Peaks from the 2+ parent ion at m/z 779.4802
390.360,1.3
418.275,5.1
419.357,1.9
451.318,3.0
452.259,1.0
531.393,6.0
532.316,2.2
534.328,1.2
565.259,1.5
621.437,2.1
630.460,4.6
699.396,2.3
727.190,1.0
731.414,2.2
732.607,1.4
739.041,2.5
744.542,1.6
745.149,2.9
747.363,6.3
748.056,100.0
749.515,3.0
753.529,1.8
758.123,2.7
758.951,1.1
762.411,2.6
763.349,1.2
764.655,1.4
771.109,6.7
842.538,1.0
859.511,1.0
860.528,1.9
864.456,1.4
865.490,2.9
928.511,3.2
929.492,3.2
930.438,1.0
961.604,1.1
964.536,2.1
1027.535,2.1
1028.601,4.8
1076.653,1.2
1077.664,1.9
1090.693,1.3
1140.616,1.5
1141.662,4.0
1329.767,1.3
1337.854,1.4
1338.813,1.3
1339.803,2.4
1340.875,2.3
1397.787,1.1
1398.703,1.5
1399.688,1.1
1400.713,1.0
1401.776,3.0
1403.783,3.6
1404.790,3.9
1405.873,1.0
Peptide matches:
1. (+304.21)-LIVTQTM(+15.99)K(+304.21) (confidence 0.70)
Labelled peaks: 451.318: y1; 531.393: b2; 630.460: b3; 699.396: y3; 842.538: b5-NH3; 928.511: y5; 1076.653: y7-CH4SO

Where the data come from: Species sampled: Homo sapiens. Sample details: strain: HEK293; material: streptavidin pulldown of cell lysate; extract: biotinylated proteins (BASU proximity labelling, streptavidin enrichment); mixed conditions: ZIKV sfRNA-BoxB or control RNA motif, Zika virus or mock infection. The proteins had been digested by trypsin. Spectra were acquired by CID fragmentation; the instrument was Q Exactive HF.